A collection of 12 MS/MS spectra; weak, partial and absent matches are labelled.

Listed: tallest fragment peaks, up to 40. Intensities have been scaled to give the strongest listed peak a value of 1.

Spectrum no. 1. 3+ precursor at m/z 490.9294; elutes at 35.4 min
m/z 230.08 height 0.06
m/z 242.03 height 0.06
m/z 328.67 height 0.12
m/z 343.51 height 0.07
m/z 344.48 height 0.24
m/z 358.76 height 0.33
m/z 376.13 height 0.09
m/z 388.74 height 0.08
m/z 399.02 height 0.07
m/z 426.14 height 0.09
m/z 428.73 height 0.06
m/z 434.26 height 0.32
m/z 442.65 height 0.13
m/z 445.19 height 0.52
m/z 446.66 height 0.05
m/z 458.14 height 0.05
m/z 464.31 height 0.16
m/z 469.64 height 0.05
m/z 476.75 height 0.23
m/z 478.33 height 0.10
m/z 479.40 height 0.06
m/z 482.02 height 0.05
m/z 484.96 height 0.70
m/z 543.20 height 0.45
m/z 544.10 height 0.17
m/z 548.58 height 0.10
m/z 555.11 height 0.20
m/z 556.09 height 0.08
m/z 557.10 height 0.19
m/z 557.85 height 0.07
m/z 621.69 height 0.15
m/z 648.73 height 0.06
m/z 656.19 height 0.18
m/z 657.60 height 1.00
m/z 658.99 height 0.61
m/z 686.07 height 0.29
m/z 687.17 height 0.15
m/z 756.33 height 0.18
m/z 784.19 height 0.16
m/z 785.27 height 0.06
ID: (tmt)-ALELQMENHR at M+1 - high
PTMs: a TMT 6/10/11-plex tag on the N-terminus | Calculated monoisotopic mass: 1468.7659 Da | Organism: Mus musculus | Order not shown by the fragments: A1-E3, N8-R10
Peak assignments:
mz,ion
543.20,b3
686.07,y5
555.11,y4
656.19,b4
544.10,b3+i
464.31,y7^2
784.19,b5
687.17,y5+i
426.14,y3
556.09,y4+i
343.51,y5^2
785.27,b5+i
458.14,b6^2

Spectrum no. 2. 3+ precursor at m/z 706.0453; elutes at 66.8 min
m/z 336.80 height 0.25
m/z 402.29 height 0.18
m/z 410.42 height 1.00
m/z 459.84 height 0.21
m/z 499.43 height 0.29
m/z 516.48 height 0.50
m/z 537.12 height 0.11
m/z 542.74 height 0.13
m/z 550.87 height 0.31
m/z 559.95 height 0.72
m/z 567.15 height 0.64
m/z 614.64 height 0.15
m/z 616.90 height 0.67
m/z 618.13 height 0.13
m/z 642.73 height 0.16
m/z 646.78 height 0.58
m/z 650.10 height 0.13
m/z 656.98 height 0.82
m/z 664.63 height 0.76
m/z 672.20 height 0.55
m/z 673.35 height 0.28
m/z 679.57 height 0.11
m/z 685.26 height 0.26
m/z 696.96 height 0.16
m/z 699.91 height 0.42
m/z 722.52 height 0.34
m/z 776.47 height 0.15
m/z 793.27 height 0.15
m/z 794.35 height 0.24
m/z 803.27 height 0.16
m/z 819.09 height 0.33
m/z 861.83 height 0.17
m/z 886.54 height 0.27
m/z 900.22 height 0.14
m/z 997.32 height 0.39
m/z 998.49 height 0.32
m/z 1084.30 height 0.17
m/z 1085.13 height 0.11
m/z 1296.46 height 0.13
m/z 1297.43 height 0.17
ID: (tmt)-RFNGDVLSPSYIQSFR at M+1 - fairly high
PTMs: a TMT 6/10/11-plex tag on the N-terminus | Calculated monoisotopic mass: 2114.1112 Da | Organism: Mus musculus | Order not shown by the fragments: R1-D5, S10-Y11, Q13-R16
Peak assignments:
mz,ion
410.42,b5^2
559.95,b8^2
516.48,b7^2
699.91,parent-H2O^3
997.32,y8
819.09,b5
550.87,b8-H2O^2
499.43,y8^2
459.84,b6^2
1084.30,y9
642.73,b10-H2O^2
900.22,y7
542.74,y9^2
1296.46,y11
650.10,y5
1085.13,y9+i
537.12,y4

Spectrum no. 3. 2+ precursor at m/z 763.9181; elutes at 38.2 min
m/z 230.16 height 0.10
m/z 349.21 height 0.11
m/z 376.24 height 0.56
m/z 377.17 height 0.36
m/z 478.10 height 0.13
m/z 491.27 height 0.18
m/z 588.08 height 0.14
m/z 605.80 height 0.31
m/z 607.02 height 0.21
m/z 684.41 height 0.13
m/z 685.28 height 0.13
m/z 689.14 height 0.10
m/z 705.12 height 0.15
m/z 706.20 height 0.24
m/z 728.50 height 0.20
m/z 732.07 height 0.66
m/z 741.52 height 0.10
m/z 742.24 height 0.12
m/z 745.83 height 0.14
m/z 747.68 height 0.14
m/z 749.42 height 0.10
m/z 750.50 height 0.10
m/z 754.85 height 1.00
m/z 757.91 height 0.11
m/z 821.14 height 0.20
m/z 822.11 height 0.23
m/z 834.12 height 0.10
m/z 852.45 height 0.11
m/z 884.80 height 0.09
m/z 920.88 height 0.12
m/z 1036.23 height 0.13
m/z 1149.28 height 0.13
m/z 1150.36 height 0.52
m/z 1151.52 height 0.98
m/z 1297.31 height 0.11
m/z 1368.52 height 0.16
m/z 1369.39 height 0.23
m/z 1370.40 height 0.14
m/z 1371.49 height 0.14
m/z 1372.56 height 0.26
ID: (tmt)-FVEQSTDNK(tmt) at M+1 - low
Peak assignments:
mz,ion
376.24,y1
1150.36,b8
706.20,y4
1149.28,y8
1036.23,b7
349.21,a1

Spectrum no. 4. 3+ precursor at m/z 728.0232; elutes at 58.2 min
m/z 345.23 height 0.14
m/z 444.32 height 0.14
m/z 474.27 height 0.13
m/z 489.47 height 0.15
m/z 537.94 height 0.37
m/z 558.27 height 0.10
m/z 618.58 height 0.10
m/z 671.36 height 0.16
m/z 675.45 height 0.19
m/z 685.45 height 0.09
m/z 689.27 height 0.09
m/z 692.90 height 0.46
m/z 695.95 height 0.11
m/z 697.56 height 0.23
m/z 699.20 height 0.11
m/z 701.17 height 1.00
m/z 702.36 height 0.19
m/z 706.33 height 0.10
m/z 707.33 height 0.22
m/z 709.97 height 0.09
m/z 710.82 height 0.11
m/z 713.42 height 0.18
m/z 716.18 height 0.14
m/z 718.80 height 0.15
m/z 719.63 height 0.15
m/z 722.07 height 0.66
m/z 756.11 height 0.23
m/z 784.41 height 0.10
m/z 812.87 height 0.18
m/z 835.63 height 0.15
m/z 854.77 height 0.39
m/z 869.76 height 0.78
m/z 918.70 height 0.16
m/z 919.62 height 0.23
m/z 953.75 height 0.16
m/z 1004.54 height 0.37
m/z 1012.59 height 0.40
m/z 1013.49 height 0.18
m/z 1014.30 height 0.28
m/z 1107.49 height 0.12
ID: (tmt)-DESGANRDC(cam)YLLNPATR at M+1 - fairly high
PTMs: a TMT 6/10/11-plex tag on the N-terminus and carbamidomethylation on C9 | Calculated monoisotopic mass: 2180.0483 Da | Order not shown by the fragments: S3-A5, N6-D8, C9-Y10, P14-A15, T16-R17
Peak assignments:
mz,ion
869.76,b13^2
722.07,parent-H2O^3
854.77,y15^2
537.94,b8^2
756.11,b11^2
812.87,b12^2
953.75,b15^2
671.36,y6
345.23,b1
444.32,y4
474.27,b2 or y8^2
1107.49,y9
699.20,b10^2
558.27,y5
784.41,y7
689.27,b5

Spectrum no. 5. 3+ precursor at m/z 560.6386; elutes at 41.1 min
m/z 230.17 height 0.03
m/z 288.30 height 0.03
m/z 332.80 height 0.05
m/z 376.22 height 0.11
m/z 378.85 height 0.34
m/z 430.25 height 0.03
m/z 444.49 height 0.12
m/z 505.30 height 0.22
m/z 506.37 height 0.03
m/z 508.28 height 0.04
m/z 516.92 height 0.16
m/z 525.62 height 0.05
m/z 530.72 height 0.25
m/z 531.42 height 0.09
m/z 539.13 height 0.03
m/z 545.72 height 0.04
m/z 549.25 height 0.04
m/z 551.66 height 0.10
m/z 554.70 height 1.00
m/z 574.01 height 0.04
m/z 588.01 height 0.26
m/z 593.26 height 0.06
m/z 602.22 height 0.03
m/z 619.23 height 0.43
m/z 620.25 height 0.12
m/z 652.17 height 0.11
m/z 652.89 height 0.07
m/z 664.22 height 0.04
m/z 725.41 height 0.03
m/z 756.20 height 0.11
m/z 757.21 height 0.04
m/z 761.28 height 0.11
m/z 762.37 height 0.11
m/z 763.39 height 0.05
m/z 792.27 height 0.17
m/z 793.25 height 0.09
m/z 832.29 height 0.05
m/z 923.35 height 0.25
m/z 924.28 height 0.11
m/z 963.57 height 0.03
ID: (tmt)-TVYAQMHNEK(tmt) at M+1 - high
PTMs: a TMT 6/10/11-plex tag on the N-terminus and a TMT 6/10/11-plex tag on K10 | Calculated monoisotopic mass: 1677.8914 Da | Organism: Mus musculus | Order not shown by the fragments: T1-V2
Peak assignments:
mz,ion
619.23,y3
378.85,y4^2
588.01,b8^2
530.72,b7^2
923.35,b6
505.30,y2
792.27,b5
444.49,y5^2 or y9-H2O^3
620.25,y3+i
924.28,b6+i
376.22,y1
652.17,b9^2
756.20,y4
793.25,b5+i
593.26,b3
757.21,y4+i
664.22,b4
508.28,y6^2
602.22,y3-NH3
430.25,b2
506.37,y2+i

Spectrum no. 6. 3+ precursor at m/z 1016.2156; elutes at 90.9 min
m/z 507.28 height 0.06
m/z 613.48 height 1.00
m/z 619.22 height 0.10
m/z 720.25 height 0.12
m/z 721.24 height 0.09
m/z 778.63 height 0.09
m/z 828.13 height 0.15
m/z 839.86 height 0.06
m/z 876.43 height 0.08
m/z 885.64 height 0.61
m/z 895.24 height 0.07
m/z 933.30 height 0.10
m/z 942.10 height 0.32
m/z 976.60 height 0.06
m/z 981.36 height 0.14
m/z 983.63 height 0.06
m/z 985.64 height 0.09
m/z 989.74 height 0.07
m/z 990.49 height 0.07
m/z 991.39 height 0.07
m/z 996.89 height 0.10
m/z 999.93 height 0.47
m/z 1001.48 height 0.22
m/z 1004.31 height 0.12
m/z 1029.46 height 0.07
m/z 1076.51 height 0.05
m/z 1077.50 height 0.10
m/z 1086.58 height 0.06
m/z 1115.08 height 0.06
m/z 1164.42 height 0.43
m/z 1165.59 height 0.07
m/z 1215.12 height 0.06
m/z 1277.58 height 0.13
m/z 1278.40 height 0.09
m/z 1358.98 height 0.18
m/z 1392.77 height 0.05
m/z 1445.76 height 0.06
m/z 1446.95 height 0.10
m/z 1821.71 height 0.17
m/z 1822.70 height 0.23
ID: (tmt)-TPVK(tmt)EPN(deam)SENVDISSGGGVTGWK(tmt) - fairly high; or (tmt)-TPVK(tmt)EPNSEN(deam)VDISSGGGVTGWK(tmt) - very low
PTMs: a TMT 6/10/11-plex tag on the N-terminus, a TMT 6/10/11-plex tag on K4, deamidation on N7 and a TMT 6/10/11-plex tag on K23 | Calculated monoisotopic mass: 3045.6227 Da | Precursor mass error: +0.7 ppm | Organism: Mus musculus | Order not shown by the fragments: P2-E5, P6-N7, S8-N10, G18-V19, G21-K23
Peak assignments under the best match:
mz,ion
613.48,b7^2
885.64,b12^2
1164.42,y10
942.10,b13^2
1822.70,y16+i
1358.98,y22^2
1821.71,y16
828.13,b11^2
1277.58,y11
720.25,y4
619.22,y3
1077.50,y9
933.30,y7
778.63,b10^2
1278.40,y11+i
985.64,b14^2
876.43,y6
1165.59,y10+i
990.49,y8
1029.46,b15^2
976.60,b14-H2O^2
1215.12,b20^2
507.28,b5^2
1392.77,y12

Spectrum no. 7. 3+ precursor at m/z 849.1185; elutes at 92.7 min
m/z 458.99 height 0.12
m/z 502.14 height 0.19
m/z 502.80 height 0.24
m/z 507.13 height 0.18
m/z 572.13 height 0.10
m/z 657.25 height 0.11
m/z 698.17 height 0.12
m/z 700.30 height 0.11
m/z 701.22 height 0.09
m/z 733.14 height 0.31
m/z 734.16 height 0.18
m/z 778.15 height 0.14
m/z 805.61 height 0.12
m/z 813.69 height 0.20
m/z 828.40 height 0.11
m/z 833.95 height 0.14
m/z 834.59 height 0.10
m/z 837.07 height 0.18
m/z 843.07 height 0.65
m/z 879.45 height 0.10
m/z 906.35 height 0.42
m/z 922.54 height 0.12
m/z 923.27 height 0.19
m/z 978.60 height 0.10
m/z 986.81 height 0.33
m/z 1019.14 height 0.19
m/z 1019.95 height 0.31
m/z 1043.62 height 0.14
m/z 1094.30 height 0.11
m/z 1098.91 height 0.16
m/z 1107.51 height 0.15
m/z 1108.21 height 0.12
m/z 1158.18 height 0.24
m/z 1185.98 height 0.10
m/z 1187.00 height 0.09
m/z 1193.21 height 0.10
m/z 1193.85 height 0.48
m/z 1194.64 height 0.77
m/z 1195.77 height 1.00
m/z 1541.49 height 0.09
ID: (tmt)-TQLQSFSQYVENRPEMK(tmt) at M+2 - medium; or (tmt)-TQLQSFSQYVEN(deam)RPEMK(tmt) at M+1 - very low
Organism: Mus musculus
Peak assignments under the best match:
mz,ion
906.35,b13^2 or a6
986.81,y14^2
733.14,y4
1019.14,b15^2
734.16,y4+i
507.13,y2
1107.51,y16^2
698.17,y9^2
458.99,b2
805.61,y11^2
922.54,y13^2
700.30,b4
657.25,b9^2
572.13,b3

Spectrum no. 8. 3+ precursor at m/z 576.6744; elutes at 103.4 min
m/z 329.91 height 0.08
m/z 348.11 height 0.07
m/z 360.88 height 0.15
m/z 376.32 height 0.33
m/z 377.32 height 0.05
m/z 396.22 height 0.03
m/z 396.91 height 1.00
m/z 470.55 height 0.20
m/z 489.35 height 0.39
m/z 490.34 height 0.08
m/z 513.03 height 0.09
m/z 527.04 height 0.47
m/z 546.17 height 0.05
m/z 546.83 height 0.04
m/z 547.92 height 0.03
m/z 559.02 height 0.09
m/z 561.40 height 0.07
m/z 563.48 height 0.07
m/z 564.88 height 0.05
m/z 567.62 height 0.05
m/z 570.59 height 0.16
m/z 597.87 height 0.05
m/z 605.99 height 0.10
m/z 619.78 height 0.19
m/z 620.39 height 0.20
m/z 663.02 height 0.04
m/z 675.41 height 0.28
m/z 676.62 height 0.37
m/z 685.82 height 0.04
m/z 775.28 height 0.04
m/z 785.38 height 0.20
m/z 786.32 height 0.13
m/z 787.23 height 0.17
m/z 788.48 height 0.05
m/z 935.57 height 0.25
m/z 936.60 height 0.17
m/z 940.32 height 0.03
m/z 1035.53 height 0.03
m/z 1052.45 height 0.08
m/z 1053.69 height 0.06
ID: (tmt)-RYQDFLWLK(tmt) at M+1 - high
PTMs: a TMT 6/10/11-plex tag on the N-terminus and a TMT 6/10/11-plex tag on K9 | Calculated monoisotopic mass: 1725.9972 Da | Organism: Mus musculus | Order not shown by the fragments: R1-D4
Peak assignments:
mz,ion
396.91,b4^2
527.04,b6^2
489.35,y2
676.62,b8^2
376.32,y1
675.41,y3
935.57,y5
470.55,b5^2
619.78,b7^2
936.60,y5+i
570.59,parent-H2O^3
490.34,y2+i
1052.45,b6
377.32,y1+i
1035.53,b6-NH3

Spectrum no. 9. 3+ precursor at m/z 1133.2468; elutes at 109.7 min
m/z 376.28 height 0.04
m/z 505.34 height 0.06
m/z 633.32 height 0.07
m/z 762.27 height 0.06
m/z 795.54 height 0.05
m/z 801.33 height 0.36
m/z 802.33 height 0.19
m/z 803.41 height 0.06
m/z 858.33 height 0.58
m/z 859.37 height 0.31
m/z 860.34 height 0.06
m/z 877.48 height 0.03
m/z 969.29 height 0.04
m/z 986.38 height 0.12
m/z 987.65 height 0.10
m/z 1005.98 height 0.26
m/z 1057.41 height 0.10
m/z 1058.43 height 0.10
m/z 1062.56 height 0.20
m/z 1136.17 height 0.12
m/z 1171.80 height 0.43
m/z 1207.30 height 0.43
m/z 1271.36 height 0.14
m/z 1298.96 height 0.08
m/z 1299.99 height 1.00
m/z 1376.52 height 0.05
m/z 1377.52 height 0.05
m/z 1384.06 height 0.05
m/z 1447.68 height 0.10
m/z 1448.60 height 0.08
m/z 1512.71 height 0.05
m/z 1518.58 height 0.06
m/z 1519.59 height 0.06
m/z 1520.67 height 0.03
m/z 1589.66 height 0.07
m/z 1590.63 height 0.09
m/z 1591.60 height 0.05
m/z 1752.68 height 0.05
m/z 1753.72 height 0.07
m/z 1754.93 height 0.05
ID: (tmt)-GGN(deam)GFVGGLC(cam)QVAAAYQELFAAQGPAGAEK(tmt) - medium
Peak assignments:
mz,ion
858.33,y7
801.33,y6
859.37,y7+i
1005.98,b18^2
802.33,y6+i
986.38,y8
1057.41,y9
1447.68,b13
1448.60,b13+i
1298.96,b24^2
1589.66,b15
633.32,y4
505.34,y2
762.27,b6
1518.58,b14
1377.52,b12+i
1376.52,b12
1752.68,b16
795.54,b15^2
376.28,y1

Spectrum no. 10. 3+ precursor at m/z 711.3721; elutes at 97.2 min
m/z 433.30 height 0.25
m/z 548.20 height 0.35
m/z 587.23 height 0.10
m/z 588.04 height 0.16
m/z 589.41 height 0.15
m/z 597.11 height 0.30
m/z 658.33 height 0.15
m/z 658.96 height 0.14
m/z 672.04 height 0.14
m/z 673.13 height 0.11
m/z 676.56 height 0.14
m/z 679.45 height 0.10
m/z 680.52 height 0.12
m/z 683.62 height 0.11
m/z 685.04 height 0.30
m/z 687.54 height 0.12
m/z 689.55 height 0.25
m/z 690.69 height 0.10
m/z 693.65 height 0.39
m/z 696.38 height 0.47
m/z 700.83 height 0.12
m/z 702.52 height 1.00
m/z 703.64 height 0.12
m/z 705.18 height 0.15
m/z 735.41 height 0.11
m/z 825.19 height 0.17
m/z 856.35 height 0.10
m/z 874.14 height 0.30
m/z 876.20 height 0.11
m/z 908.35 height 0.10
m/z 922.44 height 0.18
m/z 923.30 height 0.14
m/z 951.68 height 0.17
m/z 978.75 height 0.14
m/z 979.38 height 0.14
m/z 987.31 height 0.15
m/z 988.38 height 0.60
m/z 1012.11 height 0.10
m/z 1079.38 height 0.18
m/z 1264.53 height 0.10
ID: (tmt)-GPYPTMYTYRPWTIR at M+1 - high
PTMs: a TMT 6/10/11-plex tag on the N-terminus | Calculated monoisotopic mass: 2130.0924 Da | Organism: Mus musculus | Order not shown by the fragments: G1-P2, Y3-T5, M6-T13
Peak assignments:
mz,ion
693.65,y10^2
874.14,y13^2
685.04,y10-H2O^2
922.44,b13^2
705.18,parent-H2O^3
979.38,b14^2

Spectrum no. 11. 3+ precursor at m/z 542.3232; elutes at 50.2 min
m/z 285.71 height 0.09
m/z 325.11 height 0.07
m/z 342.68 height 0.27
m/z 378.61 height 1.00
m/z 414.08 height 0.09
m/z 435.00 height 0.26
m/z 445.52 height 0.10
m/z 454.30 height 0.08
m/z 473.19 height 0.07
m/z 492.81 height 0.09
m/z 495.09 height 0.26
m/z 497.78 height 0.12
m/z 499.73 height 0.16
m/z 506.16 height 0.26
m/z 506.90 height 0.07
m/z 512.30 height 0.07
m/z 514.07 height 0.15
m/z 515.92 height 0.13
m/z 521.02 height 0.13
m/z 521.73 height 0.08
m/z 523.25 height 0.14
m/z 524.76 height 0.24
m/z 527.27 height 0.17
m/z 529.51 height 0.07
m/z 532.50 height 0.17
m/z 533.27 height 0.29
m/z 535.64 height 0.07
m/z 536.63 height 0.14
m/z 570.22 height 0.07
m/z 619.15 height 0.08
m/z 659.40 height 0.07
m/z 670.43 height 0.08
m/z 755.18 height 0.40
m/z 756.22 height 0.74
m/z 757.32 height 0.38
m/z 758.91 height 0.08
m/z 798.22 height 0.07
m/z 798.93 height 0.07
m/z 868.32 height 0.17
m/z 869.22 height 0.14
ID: (tmt)-AVVNAAIPAYHLR at M+1 - low
Peak assignments:
mz,ion
378.61,y6^2
756.22,y6
755.18,b6
757.32,y6+i
506.16,y9^2
435.00,y7^2 or b7^2
868.32,b7
570.22,y4-H2O

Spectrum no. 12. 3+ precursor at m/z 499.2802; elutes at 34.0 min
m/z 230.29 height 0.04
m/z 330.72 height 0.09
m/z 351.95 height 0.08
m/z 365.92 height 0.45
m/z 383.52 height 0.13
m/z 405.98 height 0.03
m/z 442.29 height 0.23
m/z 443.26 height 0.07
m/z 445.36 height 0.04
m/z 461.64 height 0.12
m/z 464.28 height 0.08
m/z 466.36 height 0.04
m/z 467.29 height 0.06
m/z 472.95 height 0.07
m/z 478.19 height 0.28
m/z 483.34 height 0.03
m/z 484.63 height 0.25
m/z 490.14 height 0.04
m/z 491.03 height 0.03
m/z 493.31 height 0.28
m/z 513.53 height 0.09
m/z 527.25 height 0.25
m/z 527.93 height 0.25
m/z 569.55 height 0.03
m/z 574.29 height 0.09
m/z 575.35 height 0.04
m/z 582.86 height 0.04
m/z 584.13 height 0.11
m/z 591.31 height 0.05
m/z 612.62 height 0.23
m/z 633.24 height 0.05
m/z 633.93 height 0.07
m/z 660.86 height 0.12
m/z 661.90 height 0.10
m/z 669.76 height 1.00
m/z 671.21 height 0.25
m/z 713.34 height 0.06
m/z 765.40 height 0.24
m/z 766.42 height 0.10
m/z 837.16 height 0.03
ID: (tmt)-NTERPPEIGPR at M+1 - high
PTMs: a TMT 6/10/11-plex tag on the N-terminus | Calculated monoisotopic mass: 1493.8153 Da | Organism: Mus musculus | Order not shown by the fragments: N1-T2, P5-E7
Peak assignments:
mz,ion
365.92,b4^2
493.31,parent-H2O^3
527.25,b7^2
765.40,y7
442.29,y4
612.62,b9^2
383.52,y7^2
660.86,b10^2
461.64,y8^2
584.13,b8^2
766.42,y7+i
574.29,b3
443.26,y4+i
713.34,b4-NH3
445.36,b2
575.35,b3+i

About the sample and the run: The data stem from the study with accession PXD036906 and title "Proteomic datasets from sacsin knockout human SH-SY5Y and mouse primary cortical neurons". This sample is of Mus musculus origin. The proteins had been digested by trypsin. Ion dissociation was performed by CID. MS2 resolution: low (0.5 m/z tolerance).